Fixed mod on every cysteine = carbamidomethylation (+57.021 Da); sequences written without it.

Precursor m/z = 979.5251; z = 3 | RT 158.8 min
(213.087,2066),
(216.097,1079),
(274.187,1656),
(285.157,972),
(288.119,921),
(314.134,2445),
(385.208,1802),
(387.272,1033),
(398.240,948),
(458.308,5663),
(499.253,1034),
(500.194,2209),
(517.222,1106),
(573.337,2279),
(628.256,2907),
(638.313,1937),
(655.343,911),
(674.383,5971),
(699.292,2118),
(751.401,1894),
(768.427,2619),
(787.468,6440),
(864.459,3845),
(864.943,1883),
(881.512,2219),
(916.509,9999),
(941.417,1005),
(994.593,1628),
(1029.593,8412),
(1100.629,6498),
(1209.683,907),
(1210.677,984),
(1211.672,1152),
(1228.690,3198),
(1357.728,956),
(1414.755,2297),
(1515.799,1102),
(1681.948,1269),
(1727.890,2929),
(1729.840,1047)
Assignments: 274.187 y2 +VR; 387.272 y3 +L; 458.308 y4 +A; 573.337 y5 +D; 674.383 y6 +T; 787.468 y7 +I; 916.509 y8 +E; 1029.593 y9 +L; 1100.629 y10 +A; 1228.690 y11 +Q; 1357.728 y12 +E; 1414.755 y13 +G; 1515.799 y14 +T; 1727.890 y16 +PD; 385.208 b4; 655.343 b7 +VGN; 768.427 b8 +L; 881.512 b9 +L; 994.593 b10 +I; 1209.683 b12 +SQ; 1210.677 y11-18; 1211.672 y11-17; 638.313 b7-17; 751.401 b8-17; 213.087 internal PD; 216.097 internal SQ; 285.157 internal GNL; 288.119 internal TGE; 314.134 internal PDT; 398.240 internal GNLL; 628.256 internal PDTGEQ
Possible peptides: {"LGVDVGNLLISQPDTGEQALEITDALVR": 0.99}
Calculated mass: 2935.5502 Da
Precursor error: +1.1 ppm
Explained intensity: 85%
Bond coverage: 19 of 27
Taxon: Cupriavidus metallidurans
Neutral mass: 2935.553 Da
Order not fixed by the main ion series: L1-D4, V5-N7, S11-Q12, P13-D14, V27-R28

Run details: The sample originates from Cupriavidus metallidurans CH34. Sample details: medium: Tris-buffered mineral salt medium with sodium gluconate. The enzyme used for digestion was trypsin. Fragmentation by HCD; spectra measured on Orbitrap Exploris 480.